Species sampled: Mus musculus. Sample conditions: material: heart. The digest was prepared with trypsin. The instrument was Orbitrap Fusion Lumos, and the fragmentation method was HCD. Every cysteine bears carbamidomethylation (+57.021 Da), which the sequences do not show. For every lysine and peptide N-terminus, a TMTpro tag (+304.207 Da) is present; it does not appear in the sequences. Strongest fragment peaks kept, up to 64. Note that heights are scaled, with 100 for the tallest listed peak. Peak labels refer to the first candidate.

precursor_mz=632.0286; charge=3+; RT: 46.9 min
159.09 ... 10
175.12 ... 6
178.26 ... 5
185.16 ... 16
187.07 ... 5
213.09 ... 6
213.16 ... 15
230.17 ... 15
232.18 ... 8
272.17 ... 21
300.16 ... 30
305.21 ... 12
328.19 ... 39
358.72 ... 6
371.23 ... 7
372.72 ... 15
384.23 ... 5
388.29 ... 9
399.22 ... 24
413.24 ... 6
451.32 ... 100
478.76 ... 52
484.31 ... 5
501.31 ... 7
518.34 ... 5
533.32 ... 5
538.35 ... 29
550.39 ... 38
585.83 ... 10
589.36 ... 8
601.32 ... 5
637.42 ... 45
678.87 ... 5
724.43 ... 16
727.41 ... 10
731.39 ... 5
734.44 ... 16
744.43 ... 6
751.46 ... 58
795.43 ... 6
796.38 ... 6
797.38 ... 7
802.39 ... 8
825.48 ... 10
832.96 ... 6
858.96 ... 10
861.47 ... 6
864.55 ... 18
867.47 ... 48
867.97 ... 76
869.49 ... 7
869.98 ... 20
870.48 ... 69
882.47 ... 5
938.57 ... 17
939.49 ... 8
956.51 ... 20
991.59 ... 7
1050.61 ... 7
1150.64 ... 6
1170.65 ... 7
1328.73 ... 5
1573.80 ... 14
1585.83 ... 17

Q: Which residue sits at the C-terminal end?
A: Lysine, K.

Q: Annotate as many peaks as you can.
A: y1 +K (451.32); y2 +S (538.35); y3 +W (724.43); y4 +T (825.48); y4^2 (413.24); y5 +I (938.57); y7 +PD (1150.64); b2 +GR (518.34); b4 +PE (744.43); b4^2 (372.72); b6 +PD (956.51); b6^2 (478.76); b8 +IT (1170.65); b8^2 (585.83); b9^2 +W (678.87); b2-17 (501.31); b4-17 (727.41); b6-17 (939.49); imm. W (159.09); intact tag (305.21)

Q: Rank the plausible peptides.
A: GRPEPDITWSK
Reliability: very high

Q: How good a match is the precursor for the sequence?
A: Theoretical m/z = 632.0275, thus error = +1.8 ppm.

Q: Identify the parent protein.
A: Titin (Ttn, A2ASS6), residues 19723 to 19733.